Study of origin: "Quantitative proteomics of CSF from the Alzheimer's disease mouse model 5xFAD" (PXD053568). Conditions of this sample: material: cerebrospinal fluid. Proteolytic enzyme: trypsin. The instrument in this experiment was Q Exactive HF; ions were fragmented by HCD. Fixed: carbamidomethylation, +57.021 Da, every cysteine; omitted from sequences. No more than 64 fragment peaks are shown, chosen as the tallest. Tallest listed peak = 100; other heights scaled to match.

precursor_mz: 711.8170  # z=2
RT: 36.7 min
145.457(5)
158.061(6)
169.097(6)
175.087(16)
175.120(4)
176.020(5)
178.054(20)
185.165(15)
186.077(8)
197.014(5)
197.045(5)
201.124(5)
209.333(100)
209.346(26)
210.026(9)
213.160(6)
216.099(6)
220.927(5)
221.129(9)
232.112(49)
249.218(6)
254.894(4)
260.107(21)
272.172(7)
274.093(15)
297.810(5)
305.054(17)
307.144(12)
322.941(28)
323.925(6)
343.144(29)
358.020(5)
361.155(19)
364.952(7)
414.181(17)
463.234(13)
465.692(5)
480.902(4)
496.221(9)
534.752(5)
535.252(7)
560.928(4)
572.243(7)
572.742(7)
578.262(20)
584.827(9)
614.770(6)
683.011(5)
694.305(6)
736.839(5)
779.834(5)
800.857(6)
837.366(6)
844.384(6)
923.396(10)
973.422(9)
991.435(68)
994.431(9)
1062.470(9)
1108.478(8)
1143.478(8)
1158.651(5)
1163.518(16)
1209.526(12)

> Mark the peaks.
307.144 = y2 +CK; 463.234 = y4 +GV; 578.262 = y5 +N[Deamidated]; 837.366 = y7 +CV; 991.435 = y9 +PG; 496.221 = y9(2+); 1062.470 = y10 +A; 1163.518 = y11 +T; 260.107 = b2 +CV; 361.155 = b3 +T; 343.144 = b3-H2O; 414.181 = b4-H2O; 232.112 = a2

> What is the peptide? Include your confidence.
CVTAPGCVN[Deamidated]GVCK, 0.99

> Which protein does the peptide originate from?
Protein delta homolog 1 (Dlk1, Q09163), residues 57 to 69.

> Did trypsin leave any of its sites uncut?
No, none.

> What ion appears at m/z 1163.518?
m/z 1163.518: y11, the last 11 residues (TAPGCVNGVCK), charge 1+.